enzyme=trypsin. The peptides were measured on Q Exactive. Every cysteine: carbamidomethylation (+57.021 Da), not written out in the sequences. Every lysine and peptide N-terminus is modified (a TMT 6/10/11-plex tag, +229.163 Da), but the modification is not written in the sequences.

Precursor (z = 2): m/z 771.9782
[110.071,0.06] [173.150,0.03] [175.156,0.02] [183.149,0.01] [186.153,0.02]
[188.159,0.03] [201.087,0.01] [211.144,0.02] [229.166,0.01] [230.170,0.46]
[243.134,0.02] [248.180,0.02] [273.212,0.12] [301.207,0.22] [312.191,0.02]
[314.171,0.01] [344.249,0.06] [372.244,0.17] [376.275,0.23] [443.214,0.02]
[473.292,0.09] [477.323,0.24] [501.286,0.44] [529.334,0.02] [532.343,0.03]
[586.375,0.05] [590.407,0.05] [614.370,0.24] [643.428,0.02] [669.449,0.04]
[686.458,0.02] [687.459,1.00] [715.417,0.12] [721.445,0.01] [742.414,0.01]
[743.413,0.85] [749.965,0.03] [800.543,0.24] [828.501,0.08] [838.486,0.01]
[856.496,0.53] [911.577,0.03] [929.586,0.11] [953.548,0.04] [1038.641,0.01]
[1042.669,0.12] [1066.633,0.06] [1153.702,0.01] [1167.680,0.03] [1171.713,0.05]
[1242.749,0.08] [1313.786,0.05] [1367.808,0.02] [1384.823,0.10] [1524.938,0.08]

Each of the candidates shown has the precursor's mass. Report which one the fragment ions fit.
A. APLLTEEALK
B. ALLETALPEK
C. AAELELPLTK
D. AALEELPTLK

Option C, AAELELPLTK.

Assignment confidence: 99%
What each peak is: int LP-CO 183.149, int AE 201.087, int LP 211.144, tag ion 230.170, int EL 243.134, a1+ 273.212, b1+ 301.207, int PLT 312.191, int AEL 314.171, a2+ 344.249, b2+ 372.244, y1+ 376.275, int AELE 443.214, a3+ 473.292, y2+ 477.323, b3+ 501.286, a4+ 586.375, y3+ 590.407, b4+ 614.370, y4-H2O+ 669.449, y4+ 687.459, a5+ 715.417, b5+ 743.413, y5+ 800.543, a6+ 828.501, b6-H2O+ 838.486, b6+ 856.496, y6-H2O+ 911.577, y6+ 929.586, b7+ 953.548, a8+ 1038.641, y7+ 1042.669, b8+ 1066.633, y8-H2O+ 1153.702, b9+ 1167.680, y8+ 1171.713, y9+ 1242.749